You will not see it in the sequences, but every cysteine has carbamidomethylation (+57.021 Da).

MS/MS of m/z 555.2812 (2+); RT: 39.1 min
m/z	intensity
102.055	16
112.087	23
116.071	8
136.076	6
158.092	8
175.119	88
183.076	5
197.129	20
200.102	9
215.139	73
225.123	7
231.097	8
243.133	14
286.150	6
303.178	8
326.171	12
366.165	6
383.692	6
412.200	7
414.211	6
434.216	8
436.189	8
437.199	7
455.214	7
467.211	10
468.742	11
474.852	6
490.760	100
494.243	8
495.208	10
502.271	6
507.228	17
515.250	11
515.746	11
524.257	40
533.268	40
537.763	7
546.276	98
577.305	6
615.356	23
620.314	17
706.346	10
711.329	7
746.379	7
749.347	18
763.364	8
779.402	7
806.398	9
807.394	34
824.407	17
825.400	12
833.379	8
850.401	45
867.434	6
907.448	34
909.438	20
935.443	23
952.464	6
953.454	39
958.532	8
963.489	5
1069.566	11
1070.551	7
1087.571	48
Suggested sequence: ELTELAQQR and a sodium ion in place of a proton (+21.982 Da), position not fixed by the fragments (confidence 90%)
Measured neutral mass: 1108.548 Da
Matched peaks: 102.055: a1 | 112.087: immonium R-NH3 | 158.092: y1-NH3 | 175.119: y1 | 200.102: AQ internal | 215.139: a2 | 225.123: b2-H2O | 243.133: b2 | 286.150: y2-NH3 | 303.178: y2 | 326.171: b3-H2O | 366.165: LTE(+21.98) internal | 383.692: y6++ | 414.211: y3-NH3 | 434.216: y7++ | 437.199: TE(+21.98)LA internal | 467.211: a4 | 490.760: y8++ | 495.208: b4 | 502.271: y4 | 546.276: precursor-H2O++ | 615.356: y5 | 749.347: y6-NH3 | 807.394: b7 | 850.401: y7-NH3 | 867.434: y7 | 907.448: a8 | 935.443: b8 | 963.489: y8-NH3

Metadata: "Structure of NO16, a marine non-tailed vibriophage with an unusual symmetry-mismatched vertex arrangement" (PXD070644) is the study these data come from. Species in the dataset: Vibrio anguillarum and Elsinorevirus NO16. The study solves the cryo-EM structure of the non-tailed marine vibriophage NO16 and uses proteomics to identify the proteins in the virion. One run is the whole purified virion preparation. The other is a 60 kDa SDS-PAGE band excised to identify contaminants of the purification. Conditions of this sample: strain: NO16; material: purified virions; extract: S-Trap trypsin digestion; genome: MH730557. Proteins were cut into peptides with trypsin. Mass spectrometer Orbitrap Exploris 240, fragmentation HCD.